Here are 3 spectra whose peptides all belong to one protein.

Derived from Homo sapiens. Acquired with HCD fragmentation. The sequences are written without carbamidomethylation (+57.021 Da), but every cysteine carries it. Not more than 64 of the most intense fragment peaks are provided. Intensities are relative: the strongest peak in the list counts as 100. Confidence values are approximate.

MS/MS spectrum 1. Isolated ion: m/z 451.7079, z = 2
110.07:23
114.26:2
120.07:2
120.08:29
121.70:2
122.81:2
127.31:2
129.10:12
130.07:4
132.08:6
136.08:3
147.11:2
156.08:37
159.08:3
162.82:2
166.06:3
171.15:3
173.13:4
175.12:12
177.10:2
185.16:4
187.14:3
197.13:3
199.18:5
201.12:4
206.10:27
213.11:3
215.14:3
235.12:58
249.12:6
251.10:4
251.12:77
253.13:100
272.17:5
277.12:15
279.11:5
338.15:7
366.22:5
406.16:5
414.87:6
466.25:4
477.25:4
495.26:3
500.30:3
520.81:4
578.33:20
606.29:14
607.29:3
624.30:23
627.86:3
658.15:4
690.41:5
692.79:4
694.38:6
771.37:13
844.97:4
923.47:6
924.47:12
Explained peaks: 156.08 is y1 +H, 253.13 is y2 +P, 366.22 is y3 +L, 495.26 is y4 +E, 624.30 is y5 +E, 771.37 is y6 +F, 279.11 is b2 +MF, 235.12 is y2-H2O, 477.25 is y4-H2O, 606.29 is y5-H2O, 251.12 is a2, 249.12 is internal FE-CO, 277.12 is internal FE, 110.07 is immonium H, 120.08 is immonium F
Putative IDs:
* MFEELPH - 0.99

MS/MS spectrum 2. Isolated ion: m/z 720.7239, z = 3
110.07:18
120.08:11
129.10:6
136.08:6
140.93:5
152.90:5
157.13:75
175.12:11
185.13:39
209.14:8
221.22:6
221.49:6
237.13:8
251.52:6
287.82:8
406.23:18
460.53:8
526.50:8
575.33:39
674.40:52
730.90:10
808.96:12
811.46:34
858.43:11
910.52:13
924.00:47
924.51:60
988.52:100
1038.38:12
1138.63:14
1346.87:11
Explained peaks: 175.12 is y1 +R, 575.33 is y4 +WTI, 674.40 is y5 +V, 811.46 is y6 +H, 406.23 is y6++, 910.52 is y7 +V, 1138.63 is y9 +VE, 730.90 is y12++ +PPQ, 808.96 is y13++ +R, 924.00 is y15++ +TE, 988.52 is y16++ +E, 185.13 is b2 +AL, 157.13 is a2, 209.14 is internal VH-CO, 237.13 is internal VH, 110.07 is immonium H, 924.51 is y15++ isotope
Putative IDs:
* ALETERPPQVEVHVWTIR - 0.99

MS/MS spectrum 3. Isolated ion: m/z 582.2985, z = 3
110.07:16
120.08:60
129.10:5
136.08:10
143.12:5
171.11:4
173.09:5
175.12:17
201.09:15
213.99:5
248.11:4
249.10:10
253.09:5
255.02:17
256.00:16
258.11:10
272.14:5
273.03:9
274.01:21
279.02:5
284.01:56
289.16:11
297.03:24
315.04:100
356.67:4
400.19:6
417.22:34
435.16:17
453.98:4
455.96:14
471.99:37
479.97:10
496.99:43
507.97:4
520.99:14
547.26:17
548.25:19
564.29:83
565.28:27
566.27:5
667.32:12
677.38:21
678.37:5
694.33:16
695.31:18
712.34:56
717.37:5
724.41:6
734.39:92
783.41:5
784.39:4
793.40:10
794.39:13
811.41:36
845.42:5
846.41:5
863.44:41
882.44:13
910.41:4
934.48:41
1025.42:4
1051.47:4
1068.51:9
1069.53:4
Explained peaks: 175.12 is y1 +R, 289.16 is y2 +N, 417.22 is y3 +Q, 564.29 is y4 +F, 677.38 is y5 +L, 734.39 is y6 +G, 863.44 is y7 +E, 934.48 is y8 +A, 712.34 is b6, 356.67 is b6++, 811.41 is b7 +V, 882.44 is b8 +A, 1068.51 is b10 +EG, 272.14 is y2-NH3, 400.19 is y3-NH3, 717.37 is y6-NH3, 845.42 is y7-H2O, 846.41 is y7-NH3, 248.11 is b2-H2O, 249.10 is b2-NH3, 435.16 is b4-NH3, 547.26 is b5-H2O, 548.25 is b5-NH3, 694.33 is b6-H2O, 695.31 is b6-NH3, 793.40 is b7-H2O, 794.39 is b7-NH3, 143.12 is internal VA-CO, 171.11 is internal VA, 173.09 is internal AE-CO, 201.09 is internal AE, 258.11 is internal AEG, 110.07 is immonium H, 120.08 is immonium F
Putative IDs:
* QHGELFVAEGLFQNR - 0.99

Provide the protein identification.
Chordin-like protein 1 (CHRDL1, Q9BU40).

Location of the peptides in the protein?
QHGELFVAEGLFQNR (123-137), ALETERPPQVEVHVWTIR (365-382), MFEELPH (398-404).

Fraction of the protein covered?
Together they cover 40 out of 456 residues (9%).